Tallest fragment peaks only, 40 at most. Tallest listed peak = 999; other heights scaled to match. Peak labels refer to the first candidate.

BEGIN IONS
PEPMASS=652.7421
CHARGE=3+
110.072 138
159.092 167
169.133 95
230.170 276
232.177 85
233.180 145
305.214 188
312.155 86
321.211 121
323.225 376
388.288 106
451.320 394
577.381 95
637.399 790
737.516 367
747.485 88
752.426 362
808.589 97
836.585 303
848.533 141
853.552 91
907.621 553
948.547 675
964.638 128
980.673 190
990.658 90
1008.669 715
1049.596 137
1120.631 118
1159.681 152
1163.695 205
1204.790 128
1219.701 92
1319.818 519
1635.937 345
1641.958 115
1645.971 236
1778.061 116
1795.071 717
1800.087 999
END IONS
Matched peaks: 451.320 -> y1 +K(tmtpro) | 637.399 -> y2 +W | 752.426 -> y3 +D | 948.547 -> y5 +PV | 1049.596 -> y6 +T | 1120.631 -> y7 +A | 1219.701 -> y8 +V | 737.516 -> b1 +(tmtpro)-K(tmtpro) | 836.585 -> b2 +V | 907.621 -> b3 +A | 1008.669 -> b4 +T | 1204.790 -> b6 +PV | 1319.818 -> b7 +D | 990.658 -> b4-H2O | 808.589 -> a2 | 980.673 -> a4 | 312.155 -> internal-PVD | 159.092 -> imm(W) | 305.214 -> cleaved tag
Best candidate: (tmtpro)-K(tmtpro)VATPVDWK(tmtpro) (confidence 99%)
PTMs: a TMTpro tag on the N-terminus, a TMTpro tag on K1 and a TMTpro tag on K9 | Molecular formula: C73[13C]21H153N15[15N]6O22 | Calculated mass: 1955.2026 Da | Explained intensity: 56% | Backbone bonds with an ion: 7 of 8 | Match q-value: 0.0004 | Protein: Peroxiredoxin-6 (PRDX6, A0A9F2N7J1) | Residues: 173-181 | Species: Python bivittatus | Residues whose order the peaks leave open: P5-V6

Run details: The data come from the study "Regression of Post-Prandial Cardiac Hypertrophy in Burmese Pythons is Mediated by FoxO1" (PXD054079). The sample comes from Python bivittatus. Recorded for this sample: material: heart ventricle tissue; mixed: pooled feeding timepoints (TMT multiplex). Digested with trypsin. These spectra were measured on Q Exactive HF-X. Note that fragments of known charge are reported as if singly charged.